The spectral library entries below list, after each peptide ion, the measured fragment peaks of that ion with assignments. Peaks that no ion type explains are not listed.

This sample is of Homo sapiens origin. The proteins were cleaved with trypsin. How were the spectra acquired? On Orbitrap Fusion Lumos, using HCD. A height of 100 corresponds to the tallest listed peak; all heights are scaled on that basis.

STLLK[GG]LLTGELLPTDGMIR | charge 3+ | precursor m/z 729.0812
189.087 3 b2+
284.161 10 b3-H2O+
302.173 5 b3+
395.199 24 y7++
476.265 9 y4+
591.296 6 y5+
657.395 5 b5+
692.341 10 y6+
789.392 100 y7+
883.572 3 b7+
902.480 13 y8+
1015.544 4 y9+
1041.615 3 b9+
1170.677 14 b10+
1201.625 4 y11+
1265.732 4 b11-H2O+
1283.749 14 b11+
1396.841 5 b12+
Conf.: secure

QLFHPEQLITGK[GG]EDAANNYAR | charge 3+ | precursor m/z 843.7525
175.119 12 y1+
214.154 12 a2+
246.156 11 y2+
401.216 17 int(TGK[GG])
431.714 15 b7-H2O++
440.722 16 b7++
509.255 17 b4-NH3+
523.264 32 y4+
526.279 19 b4+
530.259 20 int(TGK[GG]E)
633.297 10 y10++
633.795 15 y10++ isotope
637.308 15 y5+
661.807 20 y11++
708.343 37 y6+
712.333 24 y12++
712.833 26 y12++ isotope
779.381 48 y7+
809.418 11 b13-H2O++
825.413 14 y14++
837.753 27 p-H2O+++
838.084 58 p-NH3+++
863.411 19 b7-NH3+
867.429 13 b14-NH3++
880.439 20 b7+
894.410 77 y8+
975.505 14 b8-H2O+
976.490 30 b8-NH3+
993.513 51 b8+
1002.496 23 y17++
1002.992 42 y17++ isotope
1023.450 100 y9+
1071.017 10 y18++
1088.593 13 b9-H2O+
1089.573 47 b9-NH3+
1106.601 52 b9+
1189.634 18 b10-H2O+
1190.622 20 b10-NH3+
1207.648 15 b10+
1247.649 10 b11-NH3+
1264.670 36 b11+
1322.610 43 y11+
1406.620 10 y12-NH3+
1423.654 61 y12+
1424.651 70 y12+ isotope
Conf.: secure

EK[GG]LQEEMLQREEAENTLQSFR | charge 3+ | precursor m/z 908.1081
354.177 26 b2-H2O+
372.188 15 b2+
467.261 16 b3-H2O+
485.271 9 b3+
595.321 4 b4-H2O+
740.364 18 y12++
795.885 10 y13-NH3++
804.387 22 y13++
860.931 21 y14++
865.446 17 y7+
902.103 33 p-H2O+++
926.453 31 y15++
982.466 6 y16-NH3++
990.973 32 y16++
994.498 11 y8+
1046.485 6 y17-H2O++
1046.984 11 y17-NH3++
1055.495 56 y17++
1065.533 19 y9+
1110.509 11 y18-H2O++
1111.017 29 y18-NH3++
1119.524 66 y18++
1167.549 6 y19-NH3++
1168.055 13 y19-NH3++ isotope
1176.066 100 y19++
Conf.: secure